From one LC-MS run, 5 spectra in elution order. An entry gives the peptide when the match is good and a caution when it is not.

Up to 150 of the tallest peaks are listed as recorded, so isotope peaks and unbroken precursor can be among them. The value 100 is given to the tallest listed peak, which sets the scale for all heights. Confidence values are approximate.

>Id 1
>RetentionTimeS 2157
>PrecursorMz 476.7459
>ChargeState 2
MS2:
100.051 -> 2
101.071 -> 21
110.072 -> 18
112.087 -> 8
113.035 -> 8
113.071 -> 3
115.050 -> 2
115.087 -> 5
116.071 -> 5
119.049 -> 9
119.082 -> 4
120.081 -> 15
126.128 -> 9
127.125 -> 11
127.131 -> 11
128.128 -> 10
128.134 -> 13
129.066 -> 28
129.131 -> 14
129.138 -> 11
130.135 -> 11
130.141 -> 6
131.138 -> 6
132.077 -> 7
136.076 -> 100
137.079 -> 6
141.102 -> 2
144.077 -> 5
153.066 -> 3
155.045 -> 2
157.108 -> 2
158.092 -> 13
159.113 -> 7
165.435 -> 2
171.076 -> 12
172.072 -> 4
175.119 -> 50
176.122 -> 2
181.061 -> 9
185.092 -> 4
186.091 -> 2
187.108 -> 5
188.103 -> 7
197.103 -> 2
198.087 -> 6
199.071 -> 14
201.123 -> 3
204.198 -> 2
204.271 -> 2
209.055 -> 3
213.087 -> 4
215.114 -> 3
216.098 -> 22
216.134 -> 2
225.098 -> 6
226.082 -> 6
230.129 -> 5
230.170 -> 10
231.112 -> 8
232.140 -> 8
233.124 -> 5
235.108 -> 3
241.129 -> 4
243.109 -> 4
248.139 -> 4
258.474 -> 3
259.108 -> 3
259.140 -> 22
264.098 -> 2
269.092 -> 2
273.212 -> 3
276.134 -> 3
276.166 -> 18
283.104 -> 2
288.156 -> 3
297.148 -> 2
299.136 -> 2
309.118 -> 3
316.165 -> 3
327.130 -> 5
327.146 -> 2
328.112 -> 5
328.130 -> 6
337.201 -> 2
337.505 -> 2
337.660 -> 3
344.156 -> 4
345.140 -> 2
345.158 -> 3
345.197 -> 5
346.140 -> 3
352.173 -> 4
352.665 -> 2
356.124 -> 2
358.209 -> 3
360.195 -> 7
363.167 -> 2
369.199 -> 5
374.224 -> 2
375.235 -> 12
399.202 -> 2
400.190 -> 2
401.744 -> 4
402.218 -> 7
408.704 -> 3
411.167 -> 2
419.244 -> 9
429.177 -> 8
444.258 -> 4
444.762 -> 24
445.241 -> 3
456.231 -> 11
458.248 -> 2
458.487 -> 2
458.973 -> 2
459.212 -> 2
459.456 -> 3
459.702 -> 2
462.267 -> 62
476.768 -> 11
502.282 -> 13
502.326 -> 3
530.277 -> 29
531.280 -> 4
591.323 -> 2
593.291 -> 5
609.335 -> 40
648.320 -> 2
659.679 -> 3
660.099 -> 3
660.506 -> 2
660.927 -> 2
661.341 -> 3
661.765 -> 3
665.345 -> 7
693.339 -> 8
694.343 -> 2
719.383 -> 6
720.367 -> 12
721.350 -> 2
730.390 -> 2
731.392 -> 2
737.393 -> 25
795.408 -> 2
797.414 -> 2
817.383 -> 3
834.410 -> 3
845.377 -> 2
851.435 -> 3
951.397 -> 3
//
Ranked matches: none found
A peptide near this m/z would explain some peaks: [+229.1629]-DGQYYPDDQHSHGR/4 at m/z 476.72, with y1 175.119, y2 232.140, y3 369.199, b2 402.218, y4 456.231, b3 530.277, y5 593.291, b4 693.339, y6 721.350, y8 951.397

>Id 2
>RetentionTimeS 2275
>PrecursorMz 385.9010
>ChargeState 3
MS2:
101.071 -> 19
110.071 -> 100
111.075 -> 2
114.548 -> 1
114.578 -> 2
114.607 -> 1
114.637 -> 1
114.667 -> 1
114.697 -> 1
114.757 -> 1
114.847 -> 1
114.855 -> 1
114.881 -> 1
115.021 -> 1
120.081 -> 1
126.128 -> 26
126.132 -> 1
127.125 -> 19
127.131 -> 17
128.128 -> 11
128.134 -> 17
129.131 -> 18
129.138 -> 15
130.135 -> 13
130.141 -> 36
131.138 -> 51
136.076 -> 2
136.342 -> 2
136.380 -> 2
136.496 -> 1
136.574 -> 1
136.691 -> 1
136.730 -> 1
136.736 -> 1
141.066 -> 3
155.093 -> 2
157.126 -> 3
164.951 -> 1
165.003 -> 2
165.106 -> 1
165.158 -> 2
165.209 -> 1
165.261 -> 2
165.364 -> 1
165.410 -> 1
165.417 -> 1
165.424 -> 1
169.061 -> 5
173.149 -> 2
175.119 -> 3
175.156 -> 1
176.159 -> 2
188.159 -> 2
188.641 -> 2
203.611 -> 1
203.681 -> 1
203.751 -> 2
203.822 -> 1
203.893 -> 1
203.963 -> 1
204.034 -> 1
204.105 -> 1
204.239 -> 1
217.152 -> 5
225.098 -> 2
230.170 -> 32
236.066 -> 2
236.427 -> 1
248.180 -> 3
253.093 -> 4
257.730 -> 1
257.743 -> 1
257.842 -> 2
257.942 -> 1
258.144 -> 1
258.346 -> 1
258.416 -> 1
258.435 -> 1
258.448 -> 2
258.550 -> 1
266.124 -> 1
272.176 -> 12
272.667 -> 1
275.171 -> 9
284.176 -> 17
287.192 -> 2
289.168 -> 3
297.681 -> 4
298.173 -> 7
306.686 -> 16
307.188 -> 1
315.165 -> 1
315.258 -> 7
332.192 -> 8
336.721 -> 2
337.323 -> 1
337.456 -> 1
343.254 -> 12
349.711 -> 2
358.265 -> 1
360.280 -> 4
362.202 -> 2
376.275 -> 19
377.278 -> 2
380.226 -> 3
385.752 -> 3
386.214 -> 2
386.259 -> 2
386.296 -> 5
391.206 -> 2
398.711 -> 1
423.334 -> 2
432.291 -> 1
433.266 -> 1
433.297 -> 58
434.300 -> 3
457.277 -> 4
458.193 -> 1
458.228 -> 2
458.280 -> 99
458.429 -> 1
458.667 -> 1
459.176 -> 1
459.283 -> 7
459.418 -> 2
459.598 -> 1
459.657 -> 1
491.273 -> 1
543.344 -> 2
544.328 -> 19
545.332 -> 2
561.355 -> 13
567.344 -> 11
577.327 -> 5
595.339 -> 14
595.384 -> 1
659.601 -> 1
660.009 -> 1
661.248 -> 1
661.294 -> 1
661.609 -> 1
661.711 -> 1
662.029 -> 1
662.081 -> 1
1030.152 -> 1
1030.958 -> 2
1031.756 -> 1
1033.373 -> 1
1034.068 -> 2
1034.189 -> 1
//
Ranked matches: no reliable match

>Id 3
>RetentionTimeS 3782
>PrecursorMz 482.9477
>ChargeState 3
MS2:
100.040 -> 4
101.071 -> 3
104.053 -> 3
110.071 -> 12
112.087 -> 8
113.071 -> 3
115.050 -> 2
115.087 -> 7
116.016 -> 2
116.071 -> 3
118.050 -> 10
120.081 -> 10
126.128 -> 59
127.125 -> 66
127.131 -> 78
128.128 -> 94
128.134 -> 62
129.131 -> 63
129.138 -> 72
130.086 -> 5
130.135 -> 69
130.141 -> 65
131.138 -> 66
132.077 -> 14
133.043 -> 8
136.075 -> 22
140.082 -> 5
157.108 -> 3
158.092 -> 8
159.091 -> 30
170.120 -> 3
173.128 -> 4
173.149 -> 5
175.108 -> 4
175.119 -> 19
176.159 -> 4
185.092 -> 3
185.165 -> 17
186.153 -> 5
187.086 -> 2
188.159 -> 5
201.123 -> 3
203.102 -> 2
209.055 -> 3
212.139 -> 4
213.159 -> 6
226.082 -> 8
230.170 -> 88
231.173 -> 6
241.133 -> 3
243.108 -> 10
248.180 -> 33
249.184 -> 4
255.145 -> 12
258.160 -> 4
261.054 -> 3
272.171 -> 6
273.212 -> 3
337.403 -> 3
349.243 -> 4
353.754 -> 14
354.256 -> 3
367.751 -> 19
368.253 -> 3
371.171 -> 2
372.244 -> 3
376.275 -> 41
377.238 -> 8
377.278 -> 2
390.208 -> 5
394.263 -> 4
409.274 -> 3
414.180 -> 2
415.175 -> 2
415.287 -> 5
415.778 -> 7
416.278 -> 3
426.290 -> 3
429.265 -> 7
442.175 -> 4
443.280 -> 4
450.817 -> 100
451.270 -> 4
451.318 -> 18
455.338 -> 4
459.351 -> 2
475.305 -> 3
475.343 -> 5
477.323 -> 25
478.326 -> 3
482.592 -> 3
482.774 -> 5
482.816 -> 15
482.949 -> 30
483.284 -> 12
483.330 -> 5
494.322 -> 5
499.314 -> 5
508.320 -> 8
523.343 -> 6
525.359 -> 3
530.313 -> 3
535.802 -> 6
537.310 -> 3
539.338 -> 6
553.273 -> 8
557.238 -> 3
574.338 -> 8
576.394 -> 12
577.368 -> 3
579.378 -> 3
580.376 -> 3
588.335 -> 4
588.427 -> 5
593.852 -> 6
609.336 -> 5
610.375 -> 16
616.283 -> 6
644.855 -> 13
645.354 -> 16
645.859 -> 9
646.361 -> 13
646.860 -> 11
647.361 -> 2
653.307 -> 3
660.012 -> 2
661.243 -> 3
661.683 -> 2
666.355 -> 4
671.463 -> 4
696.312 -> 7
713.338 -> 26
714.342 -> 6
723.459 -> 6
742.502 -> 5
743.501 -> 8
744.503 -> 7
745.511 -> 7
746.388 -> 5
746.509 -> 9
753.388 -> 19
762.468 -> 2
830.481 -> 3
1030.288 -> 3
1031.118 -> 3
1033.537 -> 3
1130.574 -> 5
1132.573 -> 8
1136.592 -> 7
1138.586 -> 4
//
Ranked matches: not identified

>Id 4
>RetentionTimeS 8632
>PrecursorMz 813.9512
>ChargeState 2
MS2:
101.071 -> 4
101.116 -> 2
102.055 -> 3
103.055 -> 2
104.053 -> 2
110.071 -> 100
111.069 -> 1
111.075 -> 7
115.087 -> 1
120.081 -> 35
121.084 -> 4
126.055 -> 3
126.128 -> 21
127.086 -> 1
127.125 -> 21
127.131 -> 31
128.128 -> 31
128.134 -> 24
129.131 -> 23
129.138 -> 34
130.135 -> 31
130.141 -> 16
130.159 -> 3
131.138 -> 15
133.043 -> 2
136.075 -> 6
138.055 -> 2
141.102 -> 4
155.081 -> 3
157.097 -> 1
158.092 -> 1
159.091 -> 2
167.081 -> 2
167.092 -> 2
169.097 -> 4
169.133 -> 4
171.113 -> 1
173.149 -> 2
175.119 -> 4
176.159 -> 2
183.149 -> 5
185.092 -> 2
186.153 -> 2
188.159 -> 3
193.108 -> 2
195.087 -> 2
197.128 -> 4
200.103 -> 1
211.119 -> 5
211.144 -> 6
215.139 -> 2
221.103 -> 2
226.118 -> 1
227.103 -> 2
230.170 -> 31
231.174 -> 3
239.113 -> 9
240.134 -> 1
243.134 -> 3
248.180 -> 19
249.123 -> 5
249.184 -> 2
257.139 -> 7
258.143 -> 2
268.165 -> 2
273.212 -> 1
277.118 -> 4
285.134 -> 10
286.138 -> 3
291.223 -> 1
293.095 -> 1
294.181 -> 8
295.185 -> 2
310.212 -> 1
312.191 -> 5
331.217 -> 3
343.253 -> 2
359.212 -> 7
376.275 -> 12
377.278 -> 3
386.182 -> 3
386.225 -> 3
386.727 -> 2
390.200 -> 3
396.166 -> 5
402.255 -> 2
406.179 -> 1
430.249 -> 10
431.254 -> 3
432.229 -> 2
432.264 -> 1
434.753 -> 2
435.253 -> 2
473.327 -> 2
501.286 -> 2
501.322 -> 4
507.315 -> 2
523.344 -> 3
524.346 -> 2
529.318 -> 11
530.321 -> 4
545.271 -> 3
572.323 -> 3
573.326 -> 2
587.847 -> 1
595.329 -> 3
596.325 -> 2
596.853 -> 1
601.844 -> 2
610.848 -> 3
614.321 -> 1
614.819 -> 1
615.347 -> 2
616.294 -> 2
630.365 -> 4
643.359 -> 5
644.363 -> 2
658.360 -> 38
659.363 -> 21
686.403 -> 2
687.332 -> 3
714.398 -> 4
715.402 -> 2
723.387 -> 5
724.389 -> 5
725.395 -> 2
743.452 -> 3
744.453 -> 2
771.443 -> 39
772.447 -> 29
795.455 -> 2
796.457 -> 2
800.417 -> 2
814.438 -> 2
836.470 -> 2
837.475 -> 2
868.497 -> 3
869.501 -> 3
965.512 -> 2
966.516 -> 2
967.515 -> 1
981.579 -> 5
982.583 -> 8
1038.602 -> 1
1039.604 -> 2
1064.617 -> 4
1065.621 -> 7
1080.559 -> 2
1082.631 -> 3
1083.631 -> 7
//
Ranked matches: unknown

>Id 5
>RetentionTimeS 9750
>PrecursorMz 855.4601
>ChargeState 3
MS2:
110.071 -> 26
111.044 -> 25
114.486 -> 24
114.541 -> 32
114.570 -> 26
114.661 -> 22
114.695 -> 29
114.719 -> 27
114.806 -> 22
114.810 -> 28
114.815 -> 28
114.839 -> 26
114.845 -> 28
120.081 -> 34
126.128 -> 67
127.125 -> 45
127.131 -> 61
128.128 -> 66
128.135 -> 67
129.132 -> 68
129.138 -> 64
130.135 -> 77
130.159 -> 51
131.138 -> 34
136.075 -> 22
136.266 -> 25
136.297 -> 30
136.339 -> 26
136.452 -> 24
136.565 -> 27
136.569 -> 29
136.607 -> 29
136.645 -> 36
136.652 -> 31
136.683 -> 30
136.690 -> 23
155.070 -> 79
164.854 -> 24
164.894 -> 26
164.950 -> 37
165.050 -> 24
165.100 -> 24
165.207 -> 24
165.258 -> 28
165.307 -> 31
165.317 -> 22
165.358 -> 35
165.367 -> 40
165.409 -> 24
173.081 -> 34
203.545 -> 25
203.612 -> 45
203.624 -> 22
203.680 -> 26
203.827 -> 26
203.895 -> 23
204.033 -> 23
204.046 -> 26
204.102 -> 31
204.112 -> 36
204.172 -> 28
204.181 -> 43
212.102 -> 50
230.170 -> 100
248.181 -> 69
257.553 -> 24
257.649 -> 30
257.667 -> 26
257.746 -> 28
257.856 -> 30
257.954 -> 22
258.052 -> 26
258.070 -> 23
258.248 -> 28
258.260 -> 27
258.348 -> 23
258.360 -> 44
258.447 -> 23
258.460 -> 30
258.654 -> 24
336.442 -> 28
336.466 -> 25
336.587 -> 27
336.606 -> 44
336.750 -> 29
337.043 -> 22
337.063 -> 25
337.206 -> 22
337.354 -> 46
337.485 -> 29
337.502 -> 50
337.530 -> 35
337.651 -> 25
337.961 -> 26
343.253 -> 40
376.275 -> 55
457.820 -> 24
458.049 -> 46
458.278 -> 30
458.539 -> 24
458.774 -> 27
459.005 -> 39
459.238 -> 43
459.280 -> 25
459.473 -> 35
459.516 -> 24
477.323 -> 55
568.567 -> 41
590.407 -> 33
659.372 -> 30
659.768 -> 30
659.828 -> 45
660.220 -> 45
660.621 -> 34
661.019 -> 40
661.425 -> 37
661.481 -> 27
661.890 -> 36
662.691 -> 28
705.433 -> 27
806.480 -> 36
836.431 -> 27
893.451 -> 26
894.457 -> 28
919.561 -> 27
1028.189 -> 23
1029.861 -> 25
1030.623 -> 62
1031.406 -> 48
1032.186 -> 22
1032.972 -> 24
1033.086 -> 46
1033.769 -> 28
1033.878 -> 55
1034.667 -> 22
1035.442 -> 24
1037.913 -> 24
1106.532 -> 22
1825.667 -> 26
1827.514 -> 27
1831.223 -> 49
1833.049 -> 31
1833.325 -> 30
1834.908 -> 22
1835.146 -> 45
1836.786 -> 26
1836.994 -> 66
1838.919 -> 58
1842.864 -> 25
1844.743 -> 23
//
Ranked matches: unassigned

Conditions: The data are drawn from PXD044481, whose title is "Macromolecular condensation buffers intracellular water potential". The sample comes from Mus musculus. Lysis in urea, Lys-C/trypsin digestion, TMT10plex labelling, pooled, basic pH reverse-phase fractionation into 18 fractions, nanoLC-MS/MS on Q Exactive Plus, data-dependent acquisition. Conditions of this sample: material: primary lung fibroblasts; tmt channels: control, hypoosmotic, hyperosmotic, low temperature, high temperature (duplicates) mixed in one run. enzyme=trypsin. Fragmentation type: HCD.